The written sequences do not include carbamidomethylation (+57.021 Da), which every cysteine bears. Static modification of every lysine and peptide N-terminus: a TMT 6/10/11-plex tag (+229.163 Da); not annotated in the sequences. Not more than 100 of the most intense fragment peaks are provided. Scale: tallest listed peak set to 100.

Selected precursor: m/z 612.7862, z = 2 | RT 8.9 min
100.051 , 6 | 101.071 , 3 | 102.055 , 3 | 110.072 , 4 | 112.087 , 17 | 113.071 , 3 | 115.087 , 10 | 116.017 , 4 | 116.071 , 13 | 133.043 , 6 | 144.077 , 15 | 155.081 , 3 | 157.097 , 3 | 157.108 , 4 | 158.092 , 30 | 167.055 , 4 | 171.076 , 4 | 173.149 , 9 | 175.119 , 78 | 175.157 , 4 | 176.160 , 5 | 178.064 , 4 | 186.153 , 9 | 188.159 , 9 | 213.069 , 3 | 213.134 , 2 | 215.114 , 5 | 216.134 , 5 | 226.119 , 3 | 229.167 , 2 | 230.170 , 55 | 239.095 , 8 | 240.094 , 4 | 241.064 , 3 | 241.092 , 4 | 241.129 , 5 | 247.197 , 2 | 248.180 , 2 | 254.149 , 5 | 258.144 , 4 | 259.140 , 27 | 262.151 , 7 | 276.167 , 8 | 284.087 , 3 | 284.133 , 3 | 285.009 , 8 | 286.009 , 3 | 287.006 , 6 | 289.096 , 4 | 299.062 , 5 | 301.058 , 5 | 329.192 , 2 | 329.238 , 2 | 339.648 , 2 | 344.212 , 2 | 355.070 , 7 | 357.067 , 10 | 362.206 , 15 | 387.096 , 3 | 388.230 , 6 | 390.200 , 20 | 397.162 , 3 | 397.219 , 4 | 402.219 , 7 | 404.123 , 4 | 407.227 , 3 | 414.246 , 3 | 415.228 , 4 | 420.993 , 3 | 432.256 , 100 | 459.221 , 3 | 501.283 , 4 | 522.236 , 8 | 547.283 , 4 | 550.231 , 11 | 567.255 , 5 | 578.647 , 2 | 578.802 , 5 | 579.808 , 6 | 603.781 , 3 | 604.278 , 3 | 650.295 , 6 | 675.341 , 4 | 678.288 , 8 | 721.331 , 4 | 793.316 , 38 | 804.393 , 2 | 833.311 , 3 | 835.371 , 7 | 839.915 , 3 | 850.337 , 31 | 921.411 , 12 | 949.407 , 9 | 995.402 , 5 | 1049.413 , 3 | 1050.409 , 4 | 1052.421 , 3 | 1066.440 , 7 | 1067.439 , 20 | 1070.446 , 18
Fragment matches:
175.12,y1
276.17,y2
432.26,y4
547.28,y5
675.34,y6
835.37,y7
390.20,b1
550.23,b2
678.29,b3
793.32,b4
850.34,b5
949.41,b6
157.11,y1-H2O
158.09,y1-NH3
259.14,y2-NH3
414.25,y4-H2O
415.23,y4-NH3
833.31,b5-NH3
362.21,a1
522.24,a2
650.30,a3
921.41,a6
603.78,parent-H2O++
604.28,parent-NH3++
157.10,internal GV
258.14,internal GVT
289.10,internal CQ
404.12,internal CQD
101.07,imm. Q
112.09,imm. R-NH3
133.04,imm. C(cam)
230.17,intact tag
Ranking:
1) CCQDGVTR | very high
Mods: only the fixed ones; Molecular formula: C44[13C]4H82N15[15N]O17S2; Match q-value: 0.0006

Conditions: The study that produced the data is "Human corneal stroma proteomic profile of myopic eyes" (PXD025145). Sample species: Homo sapiens. Conditions of this sample: run type: fraction series; material: corneal stroma tissue (surgical lenticule); clinical group: myopia; tmt channels: low myopia (3 pools) and high myopia (3 pools); fraction: fraction 2. Peptides were generated by digestion with trypsin. Fragmentation was carried out by HCD, with Q Exactive as the instrument.